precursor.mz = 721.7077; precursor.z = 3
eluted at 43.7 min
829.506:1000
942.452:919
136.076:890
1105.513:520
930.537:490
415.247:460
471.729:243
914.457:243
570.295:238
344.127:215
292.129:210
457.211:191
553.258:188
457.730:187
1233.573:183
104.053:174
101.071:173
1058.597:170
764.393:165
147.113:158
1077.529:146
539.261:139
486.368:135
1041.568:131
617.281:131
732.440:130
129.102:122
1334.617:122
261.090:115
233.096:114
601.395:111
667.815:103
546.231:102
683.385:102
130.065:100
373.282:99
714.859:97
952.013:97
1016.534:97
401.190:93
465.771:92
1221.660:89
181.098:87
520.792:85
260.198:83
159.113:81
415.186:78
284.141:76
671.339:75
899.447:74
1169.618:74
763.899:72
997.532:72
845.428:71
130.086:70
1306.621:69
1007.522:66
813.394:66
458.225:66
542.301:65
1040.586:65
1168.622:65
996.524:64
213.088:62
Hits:
1. MEERPWLYQTPMDILIK - 99%
Monoisotopic mass: 2162.0904 Da | Mass error: +5.0 ppm | Bond coverage: 14 of 16 | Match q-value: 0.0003 | From protein: Phosphoribosylformylglycinamidine synthase (purL, F0RIM6) | Residues: 317-333 | Protein's organism: Cellulophaga lytica | Neutral mass: 2162.101 Da | Order not fixed by the main ion series: E3-R4, P5-W6
Labelled peaks:
imm. Q: 101.071
imm. M: 104.053
y1-H2O+: 129.102
y1-NH3+: 130.086
imm. Y: 136.076
y1+: 147.113
a2+: 233.096
y2+: 260.198
b2+: 261.090
PW internal: 284.141
YQ internal: 292.129
PMD internal: 344.127
y3+: 373.282
b6++: 415.186
y7++: 415.247
PMDI internal: 457.211
y8++: 465.771
b7++: 471.729
y4+: 486.368
y9-H2O++: 520.792
b4+: 546.231
b8++: 553.258
PMDIL internal: 570.295
y5+: 601.395
b9++: 617.281
b10++: 667.815
PMDILI internal: 683.385
y6+: 732.440
a7+: 914.457
y8+: 930.537
b7+: 942.452
y15++: 952.013
y16-H2O++: 1007.522
y16++: 1016.534
y9-H2O+: 1040.586
y9-NH3+: 1041.568
y9+: 1058.597
b8+: 1105.513
y10+: 1221.660
b9+: 1233.573
a10+: 1306.621
b10+: 1334.617

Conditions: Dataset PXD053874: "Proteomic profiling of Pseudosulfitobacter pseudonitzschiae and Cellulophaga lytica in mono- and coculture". The study covers Cellulophaga lytica and Pseudosulfitobacter pseudonitzschiae. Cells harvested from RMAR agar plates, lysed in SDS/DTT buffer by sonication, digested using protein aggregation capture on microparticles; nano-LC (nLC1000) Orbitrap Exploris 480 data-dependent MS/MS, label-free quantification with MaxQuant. Sample conditions: material: cells from agar colonies; medium: RMAR agar (1.2% agar). Digestion of the proteins employed trypsin. MS instrument: Orbitrap Exploris 480 | fragmentation: HCD.